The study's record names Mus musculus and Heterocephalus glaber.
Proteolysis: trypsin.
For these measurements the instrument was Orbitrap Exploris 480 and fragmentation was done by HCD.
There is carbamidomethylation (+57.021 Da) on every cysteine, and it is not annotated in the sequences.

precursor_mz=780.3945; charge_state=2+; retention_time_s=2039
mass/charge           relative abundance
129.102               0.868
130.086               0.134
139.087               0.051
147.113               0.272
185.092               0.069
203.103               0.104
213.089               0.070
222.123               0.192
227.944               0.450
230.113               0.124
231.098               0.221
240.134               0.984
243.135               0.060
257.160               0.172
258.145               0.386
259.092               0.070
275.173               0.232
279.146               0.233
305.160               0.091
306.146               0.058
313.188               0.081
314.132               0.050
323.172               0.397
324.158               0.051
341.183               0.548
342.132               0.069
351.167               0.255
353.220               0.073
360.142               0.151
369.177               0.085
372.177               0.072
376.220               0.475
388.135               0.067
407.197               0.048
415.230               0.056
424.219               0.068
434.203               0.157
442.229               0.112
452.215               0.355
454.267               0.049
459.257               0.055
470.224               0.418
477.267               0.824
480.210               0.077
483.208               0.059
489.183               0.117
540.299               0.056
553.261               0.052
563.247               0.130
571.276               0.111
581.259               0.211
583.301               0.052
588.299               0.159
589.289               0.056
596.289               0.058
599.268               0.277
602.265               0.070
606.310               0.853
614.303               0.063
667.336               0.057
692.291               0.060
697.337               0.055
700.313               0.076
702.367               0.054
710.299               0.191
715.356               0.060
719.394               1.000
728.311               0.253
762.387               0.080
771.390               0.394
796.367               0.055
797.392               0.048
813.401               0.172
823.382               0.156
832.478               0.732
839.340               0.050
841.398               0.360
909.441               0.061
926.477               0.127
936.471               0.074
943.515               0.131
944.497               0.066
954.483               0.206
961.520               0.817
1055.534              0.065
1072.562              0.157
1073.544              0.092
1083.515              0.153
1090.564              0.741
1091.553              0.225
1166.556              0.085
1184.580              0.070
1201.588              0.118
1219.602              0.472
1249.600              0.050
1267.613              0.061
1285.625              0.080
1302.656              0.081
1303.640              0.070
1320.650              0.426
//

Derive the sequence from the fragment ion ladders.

Neutral mass 1558.774 Da (precursor m/z 780.3945, 2+).

y-ion ladder, read starting at the C-terminus, from H2O plus a proton (19.018):
y1 147.113: +128.095 = K
y2 275.173: +128.060 = Q
y3 376.220: +101.047 = T
y4 477.267: +101.047 = T
y5 606.310: +129.043 = E
y6 719.394: +113.084 = L/I
y7 832.478: +113.084 = L/I
y8 961.520: +129.042 = E
y9 1090.564: +129.044 = E
y10 1219.602: +129.038 = E
y11 1320.650: +101.048 = T
Gap from the last y ion to MH+: 239.13 = an unresolved gap

We read the b series from the N-terminus, starting from a proton (1.007):
b? 240.134: +239.127 = an unresolved gap
b? 341.183: +101.049 = T
b? 470.224: +129.041 = E
b? 599.268: +129.044 = E
b? 728.311: +129.043 = E
b? 841.398: +113.087 = L/I
b? 954.483: +113.085 = L/I
b? 1083.515: +129.032 = E
b? 1184.580: +101.065 = T
b? 1285.625: +101.045 = T
Last b -> MH+ - H2O (whole peptide): 256.15 = a gap that may be K + Q (this step gives no order)

Partial sequence: <gap 239.127>TEEELLETTQK. Read L as L or I.

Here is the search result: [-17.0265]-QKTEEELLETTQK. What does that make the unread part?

The gap of 239.127 is [-17.0265]-QK, calculated 239.127.
Calculated mass 1558.773 Da; observed 1558.774 Da.

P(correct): 0.99
Peak labels: y1 147.11 | y2 275.17 | y3 376.22 | y4 477.27 | y5 606.31 | y6 719.39 | y7 832.48 | y8 961.52 | y9 1090.56 | y10 1219.60 | y11 1320.65 | b2 240.13 | b3 341.18 | b4 470.22 | b5 599.27 | b6 728.31 | b7 841.40 | b8 954.48 | b9 1083.52 | b10 1184.58 | b11 1285.63 | y1-H2O 129.10 | y1-NH3 130.09 | y2-H2O 257.16 | y2-NH3 258.15 | y4-H2O 459.26 | y5-H2O 588.30 | y5-NH3 589.29 | y6-NH3 702.37 | y8-H2O 943.52 | y8-NH3 944.50 | y9-H2O 1072.56 | y9-NH3 1073.54 | y10-H2O 1201.59 | y11-NH3 1303.64 | b2-H2O 222.12 | b3-H2O 323.17 | b3-NH3 324.16 | b4-H2O 452.22 | b5-H2O 581.26 | b6-H2O 710.30 | b7-H2O 823.38 | b8-H2O 936.47 | b10-H2O 1166.56 | b11-H2O 1267.61 | a3 313.19 | a4 442.23 | a5 571.28 | a6 700.31 | a7 813.40 | a9 1055.53 | precursor-H2O^2 771.39 | int. TT-H2O 185.09 | int. TT 203.10 | int. TE-H2O 213.09 | int. TQ 230.11 | int. TE 231.10 | int. EL 243.14 | int. EE 259.09 | int. TEE-H2O 342.13 | int. TEE 360.14 | int. EEL 372.18 | int. EEE 388.14 | int. TEEE 489.18